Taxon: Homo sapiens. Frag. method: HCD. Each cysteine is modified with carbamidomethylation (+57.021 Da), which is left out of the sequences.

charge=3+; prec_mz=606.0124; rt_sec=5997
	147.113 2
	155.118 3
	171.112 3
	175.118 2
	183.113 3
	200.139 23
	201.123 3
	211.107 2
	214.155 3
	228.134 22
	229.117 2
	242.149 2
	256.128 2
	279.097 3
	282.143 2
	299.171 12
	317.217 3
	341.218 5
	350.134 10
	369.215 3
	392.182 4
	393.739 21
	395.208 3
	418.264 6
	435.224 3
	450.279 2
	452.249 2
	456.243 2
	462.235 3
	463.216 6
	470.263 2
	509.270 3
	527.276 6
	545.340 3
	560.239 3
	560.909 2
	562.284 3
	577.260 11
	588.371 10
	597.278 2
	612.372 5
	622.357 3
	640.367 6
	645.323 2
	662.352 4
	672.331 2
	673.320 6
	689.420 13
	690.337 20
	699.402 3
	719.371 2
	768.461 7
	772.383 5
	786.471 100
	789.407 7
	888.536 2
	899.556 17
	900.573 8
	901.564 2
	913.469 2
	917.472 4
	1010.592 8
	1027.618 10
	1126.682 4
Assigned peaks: 147.113: y1; 317.217: y3; 418.264: y4; 588.371: y6; 689.420: y7; 786.471: y8; 393.739: y8++; 899.556: y9; 450.279: y9++; 1027.618: y10; 1126.682: y11; 228.134: b2; 299.171: b3; 462.235: b4; 577.260: b5; 789.407: b7; 917.472: b8; 201.123: y4-NH3++; 768.461: y8-H2O; 1010.592: y10-NH3; 211.107: b2-NH3; 282.143: b3-NH3; 560.239: b5-NH3; 672.331: b6-H2O; 673.320: b6-NH3; 772.383: b7-NH3; 200.139: a2; 171.112: int. GL; 214.155: int. QL-CO; 229.117: int. DI; 242.149: int. QL; 256.128: int. PTG; 279.097: int. YD; 341.218: int. IVQ; 350.134: int. AYD; 369.215: int. LPTG; 392.182: int. YDI; 456.243: int. DIVQ; 463.216: int. LAYD; 470.263: int. PTGLT
Possible sequences:
* NLAYDIVQLPTGLTGIK | 99%
Elemental formula: C83H138N20O25
Calculated mass: 1815.0142 Da
Explained intensity: 79%
Bond coverage: 13 of 16
Neutral mass: 1815.015 Da